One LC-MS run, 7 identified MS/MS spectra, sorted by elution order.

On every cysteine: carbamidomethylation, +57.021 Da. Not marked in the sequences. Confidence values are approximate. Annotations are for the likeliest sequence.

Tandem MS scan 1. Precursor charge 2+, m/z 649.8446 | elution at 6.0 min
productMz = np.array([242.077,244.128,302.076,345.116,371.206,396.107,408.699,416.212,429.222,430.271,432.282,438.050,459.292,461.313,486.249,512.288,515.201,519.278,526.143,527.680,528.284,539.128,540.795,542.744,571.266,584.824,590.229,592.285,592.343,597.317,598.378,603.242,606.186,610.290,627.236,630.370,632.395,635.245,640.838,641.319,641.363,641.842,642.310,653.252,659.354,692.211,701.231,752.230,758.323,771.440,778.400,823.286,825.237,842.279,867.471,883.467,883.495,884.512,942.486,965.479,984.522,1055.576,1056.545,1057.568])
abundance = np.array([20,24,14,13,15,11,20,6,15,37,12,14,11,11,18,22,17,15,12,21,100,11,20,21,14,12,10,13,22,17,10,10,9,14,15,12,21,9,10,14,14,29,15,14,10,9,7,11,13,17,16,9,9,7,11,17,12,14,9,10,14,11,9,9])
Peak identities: y4 at 512.288, y7 at 883.467, y8 at 984.522, y9 at 1055.576, y9^2+ at 528.284, b2 at 244.128, b4 at 416.212, y9-H2O^2+ at 519.278, prec-H2O^2+ at 640.838, prec-NH3^2+ at 641.319
ID: DKATNKEHSIR
Confidence: fairly confident, 90%
Matched intensity: 24%; Species: Caulobacter vibrioides

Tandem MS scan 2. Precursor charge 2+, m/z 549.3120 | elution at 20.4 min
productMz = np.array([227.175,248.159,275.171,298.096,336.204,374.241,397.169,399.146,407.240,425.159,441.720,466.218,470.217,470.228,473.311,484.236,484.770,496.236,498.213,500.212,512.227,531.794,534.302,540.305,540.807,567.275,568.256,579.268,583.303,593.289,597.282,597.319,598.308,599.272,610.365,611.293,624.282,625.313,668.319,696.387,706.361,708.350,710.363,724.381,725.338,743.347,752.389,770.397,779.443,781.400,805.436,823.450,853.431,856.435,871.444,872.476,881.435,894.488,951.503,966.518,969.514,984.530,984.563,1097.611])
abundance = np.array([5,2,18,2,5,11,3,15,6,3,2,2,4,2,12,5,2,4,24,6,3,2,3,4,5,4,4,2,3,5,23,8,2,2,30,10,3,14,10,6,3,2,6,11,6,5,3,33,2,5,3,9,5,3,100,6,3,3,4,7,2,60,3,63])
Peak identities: y3 at 275.171, y4 at 374.241, y5 at 473.311, y6 at 610.365, y7 at 770.397, y8 at 871.444, y9 at 984.530, b2 at 227.175, b5 at 625.313, b6 at 724.381, b7 at 823.450, b8 at 894.488, b9 at 951.503, y8-H2O at 853.431, y9-H2O at 966.518, b7-H2O at 805.436, a5 at 597.319, a6 at 696.387, prec-H2O^2+ at 540.305, prec at 1097.611, int. CH at 298.096, int. HVV at 336.204, int. TCH at 399.146, int. HVVA at 407.240, int. CHVV at 496.236, int. TCHV at 498.213, int. LTCH at 512.227, prec-H2O^2+ isotope at 540.807
ID: ILTCHVVAGK
Confidence: confident, 99%
Matched intensity: 75%; Species: Caulobacter vibrioides

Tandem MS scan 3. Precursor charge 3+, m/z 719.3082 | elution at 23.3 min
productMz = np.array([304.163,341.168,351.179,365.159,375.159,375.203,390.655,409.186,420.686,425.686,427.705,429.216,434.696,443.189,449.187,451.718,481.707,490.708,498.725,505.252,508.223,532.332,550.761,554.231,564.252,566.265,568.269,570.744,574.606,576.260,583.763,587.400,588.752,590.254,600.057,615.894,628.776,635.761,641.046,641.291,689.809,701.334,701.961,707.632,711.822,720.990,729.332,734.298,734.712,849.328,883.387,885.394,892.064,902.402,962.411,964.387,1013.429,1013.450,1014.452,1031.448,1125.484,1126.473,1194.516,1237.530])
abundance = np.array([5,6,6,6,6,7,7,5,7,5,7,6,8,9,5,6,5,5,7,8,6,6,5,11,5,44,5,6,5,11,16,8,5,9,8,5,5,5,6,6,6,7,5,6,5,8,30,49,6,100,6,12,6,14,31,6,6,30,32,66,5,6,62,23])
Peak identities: y2 at 304.163, y3 at 375.203, y6 at 734.298, y7 at 849.328, y8 at 962.411, y8^2+ at 481.707, y9 at 1125.484, b6 at 566.265, b7 at 729.332, b10 at 1031.448, b11 at 1194.516, b13^2+ at 711.822, y9-H2O^2+ at 554.231, b5-H2O at 449.187, b9-H2O at 885.394, b9-H2O^2+ at 443.189, b10-H2O at 1013.450, b11-H2O^2+ at 588.752, b10-H2O isotope at 1014.452
ID: TGNGHVYSSQYIDDDEAER
Confidence: fairly confident, 90%
Matched intensity: 62%; Species: Caulobacter vibrioides

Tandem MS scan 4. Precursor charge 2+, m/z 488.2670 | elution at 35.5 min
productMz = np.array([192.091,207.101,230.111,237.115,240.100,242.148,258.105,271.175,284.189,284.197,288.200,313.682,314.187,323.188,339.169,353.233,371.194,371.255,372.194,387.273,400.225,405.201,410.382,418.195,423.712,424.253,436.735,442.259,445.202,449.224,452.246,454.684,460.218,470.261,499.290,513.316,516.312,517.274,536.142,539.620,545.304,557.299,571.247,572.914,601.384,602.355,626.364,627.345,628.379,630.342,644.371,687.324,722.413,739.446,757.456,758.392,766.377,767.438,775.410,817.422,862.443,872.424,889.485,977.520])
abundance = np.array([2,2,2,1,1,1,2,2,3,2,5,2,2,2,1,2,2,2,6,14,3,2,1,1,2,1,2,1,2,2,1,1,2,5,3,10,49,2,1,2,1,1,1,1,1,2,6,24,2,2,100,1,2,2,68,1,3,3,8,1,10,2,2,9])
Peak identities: y2 at 288.200, y3 at 387.273, y4 at 516.312, y5 at 644.371, y6 at 757.456, b4 at 460.218, y2-NH3 at 271.175, y4-NH3 at 499.290, y5-H2O at 626.364, y5-NH3 at 627.345, y5-H2O^2+ at 313.682, y6-H2O at 739.446, b5-H2O at 571.247, int. IQ at 242.148, int. IQE at 371.194, int. IQEV at 470.261
ID: SMIQEVLR
Confidence: confident, 99%
Matched intensity: 71%; Species: Caulobacter vibrioides

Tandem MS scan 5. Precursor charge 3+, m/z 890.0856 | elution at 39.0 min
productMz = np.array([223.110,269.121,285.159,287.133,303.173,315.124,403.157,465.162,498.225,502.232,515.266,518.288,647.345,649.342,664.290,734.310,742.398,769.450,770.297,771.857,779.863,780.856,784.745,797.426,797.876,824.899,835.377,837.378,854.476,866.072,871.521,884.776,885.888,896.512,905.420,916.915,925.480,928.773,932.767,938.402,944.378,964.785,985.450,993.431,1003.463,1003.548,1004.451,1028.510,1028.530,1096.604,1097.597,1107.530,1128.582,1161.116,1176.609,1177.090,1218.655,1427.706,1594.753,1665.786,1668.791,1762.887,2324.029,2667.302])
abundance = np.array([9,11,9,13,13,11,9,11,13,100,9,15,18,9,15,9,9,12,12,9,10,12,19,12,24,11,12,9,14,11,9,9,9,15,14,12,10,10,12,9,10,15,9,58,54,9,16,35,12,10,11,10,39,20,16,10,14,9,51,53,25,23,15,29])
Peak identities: y3 at 303.173, y7 at 734.310, y8 at 835.377, y10 at 1003.463, y10^2+ at 502.232, b7 at 797.426, b8 at 896.512, b14 at 1594.753, b14^2+ at 797.876, b15 at 1665.786, y10-H2O at 985.450, y19-NH3^2+ at 993.431, b15-NH3^2+ at 824.899, int. SFDD at 465.162
ID: VALERPMVSFSFDDAPATACEAGAR
Confidence: fairly confident, 90%
Matched intensity: 39%; Species: Caulobacter vibrioides

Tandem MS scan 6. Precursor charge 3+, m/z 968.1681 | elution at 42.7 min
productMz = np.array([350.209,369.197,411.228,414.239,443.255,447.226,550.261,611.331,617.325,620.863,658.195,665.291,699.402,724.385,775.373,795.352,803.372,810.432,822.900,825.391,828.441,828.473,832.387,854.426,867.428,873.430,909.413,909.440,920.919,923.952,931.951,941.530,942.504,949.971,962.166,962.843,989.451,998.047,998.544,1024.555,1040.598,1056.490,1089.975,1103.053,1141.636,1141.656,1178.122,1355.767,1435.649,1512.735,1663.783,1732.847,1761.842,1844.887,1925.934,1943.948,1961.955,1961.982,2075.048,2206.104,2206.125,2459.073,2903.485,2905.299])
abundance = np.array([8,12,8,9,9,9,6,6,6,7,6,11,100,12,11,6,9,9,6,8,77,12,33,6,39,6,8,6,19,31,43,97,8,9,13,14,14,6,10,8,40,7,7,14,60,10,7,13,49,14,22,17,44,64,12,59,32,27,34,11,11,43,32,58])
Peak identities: y7 at 699.402, y7^2+ at 350.209, y8 at 828.441, y9 at 941.530, y10 at 1040.598, y11 at 1141.656, y12^2+ at 620.863, y20^2+ at 998.047, b4 at 550.261, b5 at 665.291, b12 at 1435.649, b14^2+ at 803.372, b16 at 1761.842, b17^2+ at 931.951, b18 at 1961.955, b19 at 2075.048, y8-H2O at 810.432, b3-H2O at 369.197, b15-H2O^2+ at 822.900, b17-H2O at 1844.887, b18-H2O at 1943.948, prec-H2O^3+ at 962.166, y20^2+ isotope at 998.544
ID: LSWYDSRPETAEIGGVTVLEPAELAAK
Confidence: fairly confident, 90%
Matched intensity: 53%; Species: Caulobacter vibrioides

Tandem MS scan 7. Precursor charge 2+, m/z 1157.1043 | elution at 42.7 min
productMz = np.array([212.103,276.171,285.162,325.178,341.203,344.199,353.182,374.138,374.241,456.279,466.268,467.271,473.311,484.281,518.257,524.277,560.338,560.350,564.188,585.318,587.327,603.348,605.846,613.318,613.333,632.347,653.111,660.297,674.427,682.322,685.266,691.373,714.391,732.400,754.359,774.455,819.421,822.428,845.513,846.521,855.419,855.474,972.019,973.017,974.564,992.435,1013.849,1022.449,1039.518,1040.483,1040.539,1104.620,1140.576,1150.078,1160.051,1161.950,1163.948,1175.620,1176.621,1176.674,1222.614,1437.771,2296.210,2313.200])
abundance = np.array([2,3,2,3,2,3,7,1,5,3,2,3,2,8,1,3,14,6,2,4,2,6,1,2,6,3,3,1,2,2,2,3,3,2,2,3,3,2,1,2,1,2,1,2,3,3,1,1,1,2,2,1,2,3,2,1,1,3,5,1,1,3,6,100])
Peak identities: y3 at 374.241, y4 at 473.311, y5 at 560.338, y8 at 845.513, y9 at 974.564, y11 at 1175.620, y13 at 1437.771, y18^2+ at 972.019, b5 at 484.281, b7 at 732.400, b8 at 819.421, b10 at 1039.518, y4-NH3 at 456.279, b4-H2O at 353.182, b5-H2O at 466.268, b6-H2O at 613.333, b7-H2O at 714.391, prec at 2313.200
ID: EAGLLFTSGYVSNEATLSVVQK
Confidence: confident, 99%
Matched intensity: 60%; Species: Caulobacter vibrioides

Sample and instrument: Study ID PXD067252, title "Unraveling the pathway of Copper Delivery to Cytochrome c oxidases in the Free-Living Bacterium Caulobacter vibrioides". The biological source of the sample is Caulobacter vibrioides NA1000. Washed cell pellets lysed by pressure disruption with 0.01% SDS; FASP with DTT/iodoacetamide and overnight trypsin digestion; nanoElute C18 25 cm nano-LC coupled to timsTOF Pro, DDA-PASEF, Mascot search. Proteins were cut into peptides with trypsin. Instrument of acquisition: timsTOF Pro.